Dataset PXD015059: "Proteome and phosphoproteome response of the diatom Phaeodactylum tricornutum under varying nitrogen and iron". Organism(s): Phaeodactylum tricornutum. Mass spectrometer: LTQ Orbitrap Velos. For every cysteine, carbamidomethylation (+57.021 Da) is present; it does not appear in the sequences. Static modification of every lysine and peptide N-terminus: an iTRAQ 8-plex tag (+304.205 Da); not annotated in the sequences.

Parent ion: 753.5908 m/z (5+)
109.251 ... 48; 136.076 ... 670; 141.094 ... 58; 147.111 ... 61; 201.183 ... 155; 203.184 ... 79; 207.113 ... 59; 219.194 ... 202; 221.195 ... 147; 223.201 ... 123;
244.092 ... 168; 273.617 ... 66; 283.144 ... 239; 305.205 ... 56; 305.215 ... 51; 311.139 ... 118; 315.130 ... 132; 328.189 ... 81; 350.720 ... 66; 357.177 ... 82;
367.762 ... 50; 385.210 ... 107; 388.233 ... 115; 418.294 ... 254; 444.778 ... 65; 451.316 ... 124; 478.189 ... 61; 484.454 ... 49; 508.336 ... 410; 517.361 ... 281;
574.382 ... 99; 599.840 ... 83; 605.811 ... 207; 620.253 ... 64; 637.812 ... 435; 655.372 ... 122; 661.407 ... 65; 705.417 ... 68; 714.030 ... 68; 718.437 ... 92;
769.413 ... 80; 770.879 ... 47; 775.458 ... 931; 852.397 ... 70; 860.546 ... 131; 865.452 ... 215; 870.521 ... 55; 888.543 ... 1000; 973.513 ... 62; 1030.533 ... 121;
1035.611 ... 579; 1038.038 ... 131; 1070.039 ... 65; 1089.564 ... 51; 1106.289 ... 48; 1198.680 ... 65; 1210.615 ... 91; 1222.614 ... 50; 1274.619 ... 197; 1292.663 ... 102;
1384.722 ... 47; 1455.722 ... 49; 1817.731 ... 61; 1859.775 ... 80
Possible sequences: {"LVGSGGIFYADQLSTDKEPM[Oxidation]GGFNM[Oxidation]GK": "probable, 85%", "LVGSGGIFYADQLSTDKEP[Oxidation]MGGFNM[Oxidation]GK": "unlikely, 10%"}
Precursor error: -5.0 ppm
Ions assigned, assuming the first:
451.316 → y1
508.336 → y2
655.372 → y3
328.189 → y3(2+)
769.413 → y4
385.210 → y4(2+)
973.513 → y6
1030.533 → y7
1274.619 → y9
637.812 → y9(2+)
1070.039 → y14(2+)
418.294 → b1
517.361 → b2
574.382 → b3
661.407 → b4
718.437 → b5
775.458 → b6
888.543 → b7
1035.611 → b8
1198.680 → b9
1384.722 → b11
705.417 → y4-64
1210.615 → y9-64
605.811 → y9-64(2+)
1038.038 → y14-64(2+)
870.521 → b7-18
860.546 → a7
244.092 → internal-DQ
283.144 → internal-FY-28
311.139 → internal-FY
315.130 → internal-ADQ
357.177 → internal-DQL
478.189 → internal-YADQ
620.253 → internal-PM[Oxidation]GGFN
136.076 → imm Y
305.215 → whole tag